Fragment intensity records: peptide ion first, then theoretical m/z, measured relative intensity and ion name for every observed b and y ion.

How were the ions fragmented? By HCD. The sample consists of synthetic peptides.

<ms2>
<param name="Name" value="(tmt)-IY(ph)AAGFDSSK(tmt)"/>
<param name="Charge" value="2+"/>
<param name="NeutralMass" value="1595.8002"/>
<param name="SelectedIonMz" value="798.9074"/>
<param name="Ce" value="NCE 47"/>
<MZ>343.254 376.276 463.308 550.340 586.284 657.321 665.367 728.358 785.380 812.435 869.457 932.448 940.494 1011.531 1047.475</MZ>
<rel>100 41 23 49 57 26 11 13 9 4 8 3 6 4 4</rel>
<assignment>"b1" "y1" "y2" "y3" "b2" "b3" "y4" "b4" "b5" "y5" "y6" "b6" "y7" "y8" "b7"</assignment>
</ms2>

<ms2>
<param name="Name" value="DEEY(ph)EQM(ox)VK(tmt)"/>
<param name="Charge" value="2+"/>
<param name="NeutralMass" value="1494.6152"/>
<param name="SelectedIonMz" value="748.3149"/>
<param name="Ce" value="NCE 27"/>
<MZ>245.077 374.119 375.723 376.276 475.344 561.759 617.149 622.380 626.280 746.192 750.438 874.250 879.481 1021.286 1120.354 1122.510</MZ>
<rel>24 23 4 100 49 4 29 37 8 14 30 7 25 12 5 11</rel>
<assignment>"b2" "b3" "y4²⁺" "y1" "y2" "y6²⁺" "b4" "y3" "y7²⁺" "b5" "y4" "b6" "y5" "b7" "b8" "y6"</assignment>
</ms2>

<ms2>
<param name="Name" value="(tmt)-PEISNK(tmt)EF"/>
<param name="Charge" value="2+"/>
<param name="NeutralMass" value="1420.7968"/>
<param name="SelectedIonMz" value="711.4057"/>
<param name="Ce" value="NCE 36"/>
<MZ>456.266 564.345 569.350 628.866 652.387 656.382 766.430 770.425 853.462 966.546 1095.588</MZ>
<rel>90 26 54 91 34 40 40 21 100 57 25</rel>
<assignment>"b2" "b6²⁺" "b3" "b7²⁺" "y3" "b4" "y4" "b5" "y5" "y6" "y7"</assignment>
</ms2>

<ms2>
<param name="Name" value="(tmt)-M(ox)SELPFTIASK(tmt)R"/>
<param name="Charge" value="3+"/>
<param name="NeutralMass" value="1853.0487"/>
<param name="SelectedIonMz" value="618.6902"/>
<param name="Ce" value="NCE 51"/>
<MZ>175.119 266.692 310.208 345.727 377.206 402.269 452.793 464.238 526.327 574.853 593.280 619.409 690.446 695.916 706.364 739.432 803.530 904.578 1051.646 1148.699 1261.783 1477.858</MZ>
<rel>100 6 3 6 12 13 6 10 5 48 43 11 31 4 25 12 19 24 17 46 3 4</rel>
<assignment>"y1" "y2²⁺" "y3²⁺" "y4²⁺" "b1" "y5²⁺" "y6²⁺" "b2" "y7²⁺" "y8²⁺" "b3" "y3" "y4" "y10²⁺" "b4" "y11²⁺" "y5" "y6" "y7" "y8" "y9" "y11"</assignment>
</ms2>

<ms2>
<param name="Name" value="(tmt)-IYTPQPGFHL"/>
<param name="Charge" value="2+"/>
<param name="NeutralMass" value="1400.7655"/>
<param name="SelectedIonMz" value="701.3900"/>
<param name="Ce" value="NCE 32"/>
<MZ>269.161 343.254 416.229 473.251 506.318 570.303 607.365 635.843 704.418 795.415 832.477 896.462 986.551 1059.526 1133.619</MZ>
<rel>97 26 10 3 15 65 59 42 1 10 100 3 23 4 47</rel>
<assignment>"y2" "b1" "y3" "y4" "b2" "y5" "b3" "b9²⁺" "b4" "y7" "b5" "y8" "b7" "y9" "b8"</assignment>
</ms2>